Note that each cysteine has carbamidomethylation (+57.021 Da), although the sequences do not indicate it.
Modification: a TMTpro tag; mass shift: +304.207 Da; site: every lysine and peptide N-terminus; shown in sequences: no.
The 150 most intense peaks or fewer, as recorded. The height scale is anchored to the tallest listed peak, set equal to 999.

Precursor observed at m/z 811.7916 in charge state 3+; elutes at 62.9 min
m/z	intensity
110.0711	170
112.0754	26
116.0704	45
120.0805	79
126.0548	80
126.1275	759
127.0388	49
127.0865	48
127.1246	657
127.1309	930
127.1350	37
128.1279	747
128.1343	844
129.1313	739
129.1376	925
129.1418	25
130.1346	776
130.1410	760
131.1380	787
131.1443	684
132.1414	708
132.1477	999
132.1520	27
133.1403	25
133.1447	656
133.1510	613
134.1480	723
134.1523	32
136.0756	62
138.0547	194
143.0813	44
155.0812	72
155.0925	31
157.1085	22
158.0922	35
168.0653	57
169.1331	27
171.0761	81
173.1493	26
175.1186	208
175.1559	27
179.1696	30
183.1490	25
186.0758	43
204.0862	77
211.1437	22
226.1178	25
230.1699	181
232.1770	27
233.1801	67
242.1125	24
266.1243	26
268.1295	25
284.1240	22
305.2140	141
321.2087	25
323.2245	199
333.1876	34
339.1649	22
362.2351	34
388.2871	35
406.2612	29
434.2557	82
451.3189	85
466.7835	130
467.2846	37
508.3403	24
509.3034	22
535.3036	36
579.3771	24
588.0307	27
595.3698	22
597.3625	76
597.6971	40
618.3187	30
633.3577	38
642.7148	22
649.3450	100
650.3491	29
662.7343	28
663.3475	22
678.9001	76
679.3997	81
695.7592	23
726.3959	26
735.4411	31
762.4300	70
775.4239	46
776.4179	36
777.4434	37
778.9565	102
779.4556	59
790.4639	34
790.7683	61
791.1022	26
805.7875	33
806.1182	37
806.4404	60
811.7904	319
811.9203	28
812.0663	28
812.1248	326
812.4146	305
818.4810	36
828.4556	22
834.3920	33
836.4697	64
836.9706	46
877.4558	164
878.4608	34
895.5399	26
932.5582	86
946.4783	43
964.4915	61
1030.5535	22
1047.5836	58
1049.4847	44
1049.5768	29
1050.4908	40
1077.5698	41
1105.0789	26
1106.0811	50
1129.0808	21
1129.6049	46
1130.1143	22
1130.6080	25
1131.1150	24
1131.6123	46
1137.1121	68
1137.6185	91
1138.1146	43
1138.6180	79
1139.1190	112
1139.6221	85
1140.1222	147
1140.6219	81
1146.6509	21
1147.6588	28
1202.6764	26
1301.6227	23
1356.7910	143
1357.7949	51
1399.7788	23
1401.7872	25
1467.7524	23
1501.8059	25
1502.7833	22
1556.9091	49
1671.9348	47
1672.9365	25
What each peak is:
y1: 175.1186
y5: 932.5582
y5++: 466.7835
y6: 1047.5836
y7: 1146.6509
y9: 1356.7910
y9++: 678.9001
y10++: 735.4411
y11: 1556.9091
y11++: 778.9565
y12: 1671.9348
y12++: 836.4697
b1: 434.2557
b2: 535.3036
b3: 649.3450
b4: 762.4300
b5: 877.4558
b6: 964.4915
b7: 1077.5698
b11: 1501.8059
y1-H2O: 157.1085
y1-NH3: 158.0922
y6-NH3: 1030.5535
b6-H2O: 946.4783
a1: 406.2612
a7: 1049.5768
p-H2O+++: 805.7875
p+++: 811.7904
PLVDTH internal: 663.3475
immonium H: 110.0711
intact tag: 305.2140
tag reporter: 126.1275
tag reporter: 127.1246
tag reporter: 127.1309
tag reporter: 127.1350
tag reporter: 128.1279
tag reporter: 128.1343
tag reporter: 129.1313
tag reporter: 129.1376
tag reporter: 129.1418
tag reporter: 130.1346
tag reporter: 130.1410
tag reporter: 131.1380
tag reporter: 131.1443
tag reporter: 132.1414
tag reporter: 132.1477
tag reporter: 132.1520
tag reporter: 133.1403
tag reporter: 133.1447
tag reporter: 133.1510
tag reporter: 134.1480
tag reporter: 134.1523
y5++ isotope: 467.2846
b3 isotope: 650.3491
y9++ isotope: 679.3997
y11++ isotope: 779.4556
p-H2O+++ isotope: 806.1182
p+++ isotope: 812.1248
y12++ isotope: 836.9706
b5 isotope: 878.4608
y7 isotope: 1147.6588
y9 isotope: 1357.7949
y12 isotope: 1672.9365
Peptide call: ETNLDSLPLVDTHSKR, high
Formula: C93[13C]14H179N25[15N]4O34 | Error: +0.4 ppm | Bond coverage: 11 of 15 | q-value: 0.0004 | Protein: Vimentin (VIM, P08670) | Position in protein: 425-440 | Taxon: Homo sapiens | Neutral mass: 2432.353 Da

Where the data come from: Source organism: Homo sapiens. The enzyme used for digestion was trypsin. Instrument: Orbitrap Exploris 480 (fragmentation by HCD).